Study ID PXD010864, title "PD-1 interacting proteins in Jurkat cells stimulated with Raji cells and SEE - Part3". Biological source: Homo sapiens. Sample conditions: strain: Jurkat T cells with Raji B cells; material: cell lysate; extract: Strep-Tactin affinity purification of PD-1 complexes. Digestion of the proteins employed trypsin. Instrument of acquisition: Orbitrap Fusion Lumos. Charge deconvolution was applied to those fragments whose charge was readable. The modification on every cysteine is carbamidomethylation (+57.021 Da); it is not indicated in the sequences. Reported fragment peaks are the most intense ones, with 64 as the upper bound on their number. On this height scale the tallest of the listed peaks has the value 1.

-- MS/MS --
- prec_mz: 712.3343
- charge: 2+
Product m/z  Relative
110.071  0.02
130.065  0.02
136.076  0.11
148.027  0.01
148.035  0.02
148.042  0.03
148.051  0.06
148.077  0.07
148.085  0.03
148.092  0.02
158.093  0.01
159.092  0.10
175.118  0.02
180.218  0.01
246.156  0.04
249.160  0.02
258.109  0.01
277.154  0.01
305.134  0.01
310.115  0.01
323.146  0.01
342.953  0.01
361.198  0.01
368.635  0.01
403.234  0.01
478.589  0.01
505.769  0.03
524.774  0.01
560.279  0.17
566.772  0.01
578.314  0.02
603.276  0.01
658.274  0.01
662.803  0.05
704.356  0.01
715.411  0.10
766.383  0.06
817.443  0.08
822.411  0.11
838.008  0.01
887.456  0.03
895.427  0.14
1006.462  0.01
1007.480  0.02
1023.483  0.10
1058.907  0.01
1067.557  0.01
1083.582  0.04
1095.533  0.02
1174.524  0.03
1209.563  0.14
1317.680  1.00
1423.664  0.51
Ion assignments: 175.118: y1; 766.383: y6; 895.427: y7; 1023.483: y8; 1209.563: y9; 662.803: y10²⁺; 158.093: y1-NH3; 1006.462: y8-NH3; 1423.664: precursor; 159.092: imm W
Call: VDWQENDFSKR
Confidence: confident, 99%
Elemental formula: C62H90N18O21
Precursor error: +0.9 ppm
Backbone bonds with an ion: 6 of 10
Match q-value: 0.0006
Source protein: Acetyl-CoA carboxylase 1 (ACACA, Q13085)
Taxon: Homo sapiens
Measured neutral mass: 1422.654 Da
Residues the ladder does not order: N6-K10